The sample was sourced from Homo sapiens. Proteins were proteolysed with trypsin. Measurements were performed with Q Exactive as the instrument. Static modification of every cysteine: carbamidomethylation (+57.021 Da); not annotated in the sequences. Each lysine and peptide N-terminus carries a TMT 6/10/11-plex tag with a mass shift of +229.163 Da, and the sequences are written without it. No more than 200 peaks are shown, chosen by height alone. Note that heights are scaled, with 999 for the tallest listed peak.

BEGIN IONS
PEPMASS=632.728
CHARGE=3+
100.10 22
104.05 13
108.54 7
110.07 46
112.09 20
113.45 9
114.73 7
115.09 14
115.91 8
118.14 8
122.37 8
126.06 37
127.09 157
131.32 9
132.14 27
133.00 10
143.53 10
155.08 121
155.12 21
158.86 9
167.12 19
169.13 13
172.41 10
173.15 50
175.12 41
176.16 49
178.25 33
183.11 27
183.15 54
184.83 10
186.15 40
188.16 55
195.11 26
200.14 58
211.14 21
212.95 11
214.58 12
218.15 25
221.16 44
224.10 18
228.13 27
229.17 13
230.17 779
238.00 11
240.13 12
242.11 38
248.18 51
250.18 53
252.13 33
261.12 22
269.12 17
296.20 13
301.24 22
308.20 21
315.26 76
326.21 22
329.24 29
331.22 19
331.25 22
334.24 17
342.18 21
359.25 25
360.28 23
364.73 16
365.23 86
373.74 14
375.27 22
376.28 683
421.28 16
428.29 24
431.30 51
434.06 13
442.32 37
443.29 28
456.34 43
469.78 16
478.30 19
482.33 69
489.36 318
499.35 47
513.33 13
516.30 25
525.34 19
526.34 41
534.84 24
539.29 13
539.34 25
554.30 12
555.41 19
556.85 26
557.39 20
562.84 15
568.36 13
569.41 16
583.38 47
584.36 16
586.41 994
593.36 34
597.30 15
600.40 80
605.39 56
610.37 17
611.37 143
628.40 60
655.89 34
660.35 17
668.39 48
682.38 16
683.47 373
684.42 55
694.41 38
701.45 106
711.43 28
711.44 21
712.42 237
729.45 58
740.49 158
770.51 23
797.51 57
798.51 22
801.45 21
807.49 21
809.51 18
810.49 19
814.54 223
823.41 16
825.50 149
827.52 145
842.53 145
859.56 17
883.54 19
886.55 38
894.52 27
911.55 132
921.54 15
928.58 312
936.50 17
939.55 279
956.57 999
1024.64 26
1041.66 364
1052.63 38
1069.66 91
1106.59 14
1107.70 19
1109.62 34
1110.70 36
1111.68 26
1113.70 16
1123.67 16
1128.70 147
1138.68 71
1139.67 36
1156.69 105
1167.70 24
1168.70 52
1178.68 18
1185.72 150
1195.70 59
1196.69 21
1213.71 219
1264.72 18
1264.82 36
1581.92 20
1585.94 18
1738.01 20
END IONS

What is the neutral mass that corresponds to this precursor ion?
Neutral mass = 3 × (m/z − 1.00728) = 1895.162 Da.

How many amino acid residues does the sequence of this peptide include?
13 residues.

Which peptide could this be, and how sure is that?
LRETLNISGPPLK
Conf.: confident, 99%

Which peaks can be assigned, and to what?
- imm R-NH3, 112.09
- internal-GP-CO, 127.09
- internal-GP, 155.08
- internal-PP-CO, 167.12
- internal-PL-CO, 183.15
- internal-PP, 195.11
- internal-LN-CO, 200.14
- internal-PL, 211.14
- internal-SGP-H2O, 224.10
- internal-LN, 228.13
- intact tag, 230.17
- internal-SGP, 242.11
- b2^2+, 250.18
- internal-GPP, 252.13
- internal-PPL, 308.20
- a1, 315.26
- y1-NH3, 359.25
- b4^2+, 365.23
- y1, 376.28
- b6-H2O^2+, 469.78
- b2-NH3, 482.33
- y2, 489.36
- b2, 499.35
- y3, 586.41
- a3, 600.40
- b3-NH3, 611.37
- b3, 628.40
- b10^2+, 655.89
- y4, 683.47
- a4, 701.45
- b4-H2O, 711.44
- b4-NH3, 712.42
- b4, 729.45
- y5, 740.49
- y6-H2O, 809.51
- y6-NH3, 810.49
- a5, 814.54
- b5-NH3, 825.50
- y6, 827.52
- b5, 842.53
- a6, 928.58
- b6-NH3, 939.55
- b6, 956.57
- a7, 1041.66
- b7-NH3, 1052.63
- b7, 1069.66
- a8, 1128.70
- b8-H2O, 1138.68
- b8-NH3, 1139.67
- b8, 1156.69
- a9, 1185.72
- b9-H2O, 1195.70
- b9-H2O 13C, 1196.69
- b9, 1213.71